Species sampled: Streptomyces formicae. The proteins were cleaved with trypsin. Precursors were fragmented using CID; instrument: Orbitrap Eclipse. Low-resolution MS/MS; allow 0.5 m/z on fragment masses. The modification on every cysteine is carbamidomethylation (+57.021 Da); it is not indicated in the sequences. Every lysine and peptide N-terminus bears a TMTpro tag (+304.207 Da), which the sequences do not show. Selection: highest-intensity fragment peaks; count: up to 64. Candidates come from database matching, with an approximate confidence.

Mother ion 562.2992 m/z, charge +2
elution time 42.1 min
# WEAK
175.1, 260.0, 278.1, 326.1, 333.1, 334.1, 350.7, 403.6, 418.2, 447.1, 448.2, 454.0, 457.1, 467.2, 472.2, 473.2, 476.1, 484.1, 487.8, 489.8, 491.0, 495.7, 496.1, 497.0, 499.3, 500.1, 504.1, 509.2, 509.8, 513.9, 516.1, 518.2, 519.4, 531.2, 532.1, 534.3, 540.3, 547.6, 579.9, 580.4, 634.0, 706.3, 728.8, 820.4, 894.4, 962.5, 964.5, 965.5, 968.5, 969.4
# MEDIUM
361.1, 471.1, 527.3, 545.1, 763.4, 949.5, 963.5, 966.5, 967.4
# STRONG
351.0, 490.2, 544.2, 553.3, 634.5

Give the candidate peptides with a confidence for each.
#1 LTDEGER | 99%

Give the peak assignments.
175.1: y1; 361.1: y3; 490.2: y4; 706.3: y6; 418.2: b1; 519.4: b2; 634.5: b3; 763.4: b4; 820.4: b5; 949.5: b6; 553.3: prec-H2O^2+; 491.0: y4 isotope